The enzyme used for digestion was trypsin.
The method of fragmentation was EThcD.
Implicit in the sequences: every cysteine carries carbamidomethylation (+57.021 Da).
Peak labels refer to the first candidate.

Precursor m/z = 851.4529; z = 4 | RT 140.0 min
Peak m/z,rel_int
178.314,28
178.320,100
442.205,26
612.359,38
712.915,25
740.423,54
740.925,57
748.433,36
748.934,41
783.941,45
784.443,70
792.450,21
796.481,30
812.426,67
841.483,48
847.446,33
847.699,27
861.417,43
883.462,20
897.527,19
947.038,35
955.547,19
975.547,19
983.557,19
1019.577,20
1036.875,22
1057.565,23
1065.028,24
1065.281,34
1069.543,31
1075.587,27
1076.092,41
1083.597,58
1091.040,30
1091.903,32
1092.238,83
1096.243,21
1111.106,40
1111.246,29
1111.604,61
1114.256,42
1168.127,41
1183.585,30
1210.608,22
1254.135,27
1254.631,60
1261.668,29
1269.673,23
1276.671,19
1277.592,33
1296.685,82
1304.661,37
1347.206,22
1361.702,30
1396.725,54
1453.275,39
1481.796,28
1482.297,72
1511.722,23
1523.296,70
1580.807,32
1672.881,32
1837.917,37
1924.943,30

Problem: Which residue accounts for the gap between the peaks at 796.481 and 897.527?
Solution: The interval measures 101.046 and matches threonine (T), residue mass 101.048.

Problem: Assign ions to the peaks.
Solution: y13++ at 712.915, y14++ +A at 748.433, y16++ +VS at 841.483, y19++ +GQV at 983.557, y21++ +EA at 1083.597, z5+ at 612.359, z7+ +LA at 796.481, z8+ +T at 897.527, z14++ at 740.423, z15++ +S at 783.941, z18++ +QVV at 947.038, z19++ +G at 975.547, z21++ +EA at 1075.587, z22++ +A at 1111.106, z23++ +N at 1168.127, z25++ +AW at 1296.685, z26++ +T at 1347.206, z28++ +IV at 1453.275, z29++ +G at 1481.796, z31+++ +HA at 1057.565, b17++ at 861.417, c4+ at 442.205, c8+ at 812.426, c9+ +A at 883.462, c10+ +W at 1069.543, c11+ +N at 1183.585, c12+ +A at 1254.631, c15+ +EAG at 1511.722, c18+ +QVV at 1837.917, c19+ +S at 1924.943, c22++ +AGQ at 1091.040, c25++ +QVV at 1254.135, c26++ +T at 1304.661, c28++ +LA at 1396.725, c30++ +RP at 1523.296, c31++ +D at 1580.807, c32+++ +I at 1091.903, z14++ M+1 at 740.925, y14++ M+1 at 748.934, z15++ M+1 at 784.443, z21++ M+1 at 1076.092, c32+++ M+1 at 1092.238, z22++ M+1 at 1111.604, z29++ M+1 at 1482.297

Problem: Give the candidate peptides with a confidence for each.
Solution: TDHAGIVTAWNAEAGQVVSAGQQVVTLARPDIK
How sure: 99%

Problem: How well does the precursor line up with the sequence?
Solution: The m/z should be 851.4496 in theory, so the error is +3.9 ppm.

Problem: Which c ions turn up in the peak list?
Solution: c4, c8, c9, c10, c11, c12, c15, c18, c19, c22, c25, c26, c28, c30, c31 and c32.